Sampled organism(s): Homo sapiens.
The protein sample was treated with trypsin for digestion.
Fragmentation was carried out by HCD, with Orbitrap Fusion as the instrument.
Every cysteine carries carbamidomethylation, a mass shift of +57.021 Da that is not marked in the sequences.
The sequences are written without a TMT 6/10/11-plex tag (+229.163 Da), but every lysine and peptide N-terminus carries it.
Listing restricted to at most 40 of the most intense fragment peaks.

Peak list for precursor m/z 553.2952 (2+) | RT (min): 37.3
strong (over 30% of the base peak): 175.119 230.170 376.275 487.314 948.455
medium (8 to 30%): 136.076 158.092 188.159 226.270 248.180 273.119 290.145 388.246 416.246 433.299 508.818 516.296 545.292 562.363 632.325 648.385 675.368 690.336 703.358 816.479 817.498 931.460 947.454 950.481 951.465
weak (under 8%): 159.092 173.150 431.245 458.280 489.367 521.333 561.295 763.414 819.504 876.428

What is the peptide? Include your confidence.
{"WESALDR": "confident, 99%"}

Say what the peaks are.
175.119 y1
290.145 y2
561.295 y5
690.336 y6
416.246 b1
545.292 b2
632.325 b3
703.358 b4
931.460 b6
158.092 y1-17
273.119 y2-17
675.368 a4
159.092 Imm-W
230.170 whole tag